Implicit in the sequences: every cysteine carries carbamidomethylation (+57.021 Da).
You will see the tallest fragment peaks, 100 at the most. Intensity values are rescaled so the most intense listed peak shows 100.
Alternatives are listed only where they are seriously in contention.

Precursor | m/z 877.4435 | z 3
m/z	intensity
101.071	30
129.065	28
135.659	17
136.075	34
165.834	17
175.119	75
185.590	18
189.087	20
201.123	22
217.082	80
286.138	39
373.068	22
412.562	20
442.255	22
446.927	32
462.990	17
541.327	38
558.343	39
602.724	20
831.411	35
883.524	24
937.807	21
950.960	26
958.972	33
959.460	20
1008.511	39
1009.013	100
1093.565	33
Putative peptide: TDLDGLVQQGYQSLNDIPDRVQR, probable, 90%
Chemical formula: C111H180N34O40 | Calculated mass: 2629.3096 Da | Mass error: -0.4 ppm | Matched intensity: 57% | Bonds covered: 7 of 22 | Source protein: Prominin-1 (PROM1, O43490) | Location: 351-373 | Organism: Homo sapiens | Residues the ladder does not order: T1-D2, L3-D4, G5-L6, Q8-D16, I17-D19, R20-Q22
Matched peaks: 101.07 = Q immonium, 136.08 = Y immonium, 175.12 = y1+, 189.09 = a2+, 201.12 = internal SL, 217.08 = b2+, 286.14 = internal LDG, 442.26 = y7++, 541.33 = y4-NH3+, 558.34 = y4+, 883.52 = y7+, 958.97 = y16++, 1008.51 = y17++, 1093.57 = y19++

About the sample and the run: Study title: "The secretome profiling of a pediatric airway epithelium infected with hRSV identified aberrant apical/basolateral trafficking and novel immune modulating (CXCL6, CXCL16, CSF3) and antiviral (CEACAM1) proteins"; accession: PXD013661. The sample was taken from Homo sapiens. Recorded for this sample: material: well-differentiated pediatric bronchial epithelial cell culture secretome; time: 96 hours post-infection. Proteins were cut into peptides with trypsin. These are HCD spectra acquired on Q Exactive.